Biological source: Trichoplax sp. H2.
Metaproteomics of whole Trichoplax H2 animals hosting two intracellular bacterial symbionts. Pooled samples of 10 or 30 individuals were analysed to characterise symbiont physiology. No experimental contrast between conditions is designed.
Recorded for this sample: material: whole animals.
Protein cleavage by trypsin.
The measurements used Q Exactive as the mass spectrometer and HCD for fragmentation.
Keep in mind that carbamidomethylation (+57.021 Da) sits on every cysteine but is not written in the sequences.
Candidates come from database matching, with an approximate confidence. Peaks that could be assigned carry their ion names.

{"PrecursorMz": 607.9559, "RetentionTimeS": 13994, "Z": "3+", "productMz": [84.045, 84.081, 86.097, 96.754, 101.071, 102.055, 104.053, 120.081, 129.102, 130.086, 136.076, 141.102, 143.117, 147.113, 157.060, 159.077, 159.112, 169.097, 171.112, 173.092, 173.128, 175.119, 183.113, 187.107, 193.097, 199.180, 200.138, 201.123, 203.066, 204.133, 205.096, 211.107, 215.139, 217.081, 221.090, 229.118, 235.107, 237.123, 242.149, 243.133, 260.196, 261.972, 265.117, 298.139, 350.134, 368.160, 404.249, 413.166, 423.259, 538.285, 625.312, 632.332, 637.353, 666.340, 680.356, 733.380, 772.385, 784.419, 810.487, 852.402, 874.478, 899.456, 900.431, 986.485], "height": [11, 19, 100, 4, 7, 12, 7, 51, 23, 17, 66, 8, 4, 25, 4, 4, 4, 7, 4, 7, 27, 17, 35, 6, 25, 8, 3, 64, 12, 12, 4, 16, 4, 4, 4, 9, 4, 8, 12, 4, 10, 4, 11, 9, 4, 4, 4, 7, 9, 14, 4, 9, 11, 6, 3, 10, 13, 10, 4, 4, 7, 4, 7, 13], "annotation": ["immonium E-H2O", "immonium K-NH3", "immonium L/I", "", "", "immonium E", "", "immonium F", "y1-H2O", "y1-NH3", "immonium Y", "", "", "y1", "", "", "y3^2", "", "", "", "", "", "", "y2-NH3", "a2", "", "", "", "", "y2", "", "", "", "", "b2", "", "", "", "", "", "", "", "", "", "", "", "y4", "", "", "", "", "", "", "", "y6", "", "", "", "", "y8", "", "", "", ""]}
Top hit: GYTYVVADTGDFESIGK (very likely, 90%)
Precursor mass error: -0.5 ppm
Share of listed intensity explained: 46%
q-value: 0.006
Measured neutral mass: 1820.846 Da
Apparently also in the isolation window: EVSDFVDYIK, charge 2, m/z 607.80; its peaks: b2 229.118, y2 260.196, y3 423.259, y4 538.285, y5 637.353, y6 784.419, y8 986.485